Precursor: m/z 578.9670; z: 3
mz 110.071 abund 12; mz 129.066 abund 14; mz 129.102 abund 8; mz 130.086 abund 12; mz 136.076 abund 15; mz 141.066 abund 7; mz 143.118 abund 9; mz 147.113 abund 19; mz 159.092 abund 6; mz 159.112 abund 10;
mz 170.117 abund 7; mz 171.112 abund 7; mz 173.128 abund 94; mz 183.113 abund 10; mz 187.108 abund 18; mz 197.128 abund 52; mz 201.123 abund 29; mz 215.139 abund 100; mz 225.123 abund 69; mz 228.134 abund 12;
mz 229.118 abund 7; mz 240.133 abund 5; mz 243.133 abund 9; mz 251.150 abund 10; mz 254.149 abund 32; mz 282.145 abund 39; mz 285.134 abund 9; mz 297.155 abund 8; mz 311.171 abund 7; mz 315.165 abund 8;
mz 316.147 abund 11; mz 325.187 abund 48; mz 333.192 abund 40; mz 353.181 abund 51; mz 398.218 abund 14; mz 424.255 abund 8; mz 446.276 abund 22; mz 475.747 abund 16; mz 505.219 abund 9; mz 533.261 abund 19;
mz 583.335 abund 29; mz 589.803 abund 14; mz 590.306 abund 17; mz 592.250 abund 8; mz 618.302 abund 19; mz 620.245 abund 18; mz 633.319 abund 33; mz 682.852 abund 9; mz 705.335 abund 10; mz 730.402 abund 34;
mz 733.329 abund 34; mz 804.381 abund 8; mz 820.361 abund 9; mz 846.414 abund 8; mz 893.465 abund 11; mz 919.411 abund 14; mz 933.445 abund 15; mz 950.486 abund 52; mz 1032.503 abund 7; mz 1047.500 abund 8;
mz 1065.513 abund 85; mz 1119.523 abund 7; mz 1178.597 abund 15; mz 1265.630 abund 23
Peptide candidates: {"ELGAVSLDGYFHLWK": "99%"}
Precursor mass error: +0.8 ppm
Matched intensity: 75%
Cleavages seen: 12 of 14
Measured neutral mass: 1733.879 Da
Labelled peaks: 110.071 is imm. H | 129.066 is internal GA | 129.102 is y1-H2O | 130.086 is y1-NH3 | 136.076 is imm. Y | 143.118 is internal LG-CO | 147.113 is y1 | 159.092 is imm. W | 159.112 is internal VS-CO | 171.112 is internal LG | 173.128 is internal SL-CO | 183.113 is internal SL-H2O | 187.108 is internal VS | 201.123 is internal SL | 215.139 is a2 | 225.123 is b2-H2O | 228.134 is internal GAV | 229.118 is internal LD | 243.133 is b2 | 251.150 is internal HL | 282.145 is b3-H2O | 285.134 is internal FH | 315.165 is internal GAVS | 333.192 is y2 | 353.181 is b4-H2O | 398.218 is internal FHL | 446.276 is y3 | 475.747 is y7^2 | 505.219 is internal GYFH | 533.261 is y8^2 | 583.335 is y4 | 589.803 is y9^2 | 590.306 is y9^2+i | 633.319 is y10^2 | 682.852 is y11^2 | 730.402 is y5 | 893.465 is y6 | 950.486 is y7 | 1047.500 is y8-H2O | 1065.513 is y8 | 1178.597 is y9 | 1265.630 is y10

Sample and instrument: The sample material stems from Homo sapiens. Digestion of the proteins employed trypsin. Peptide fragmentation: HCD.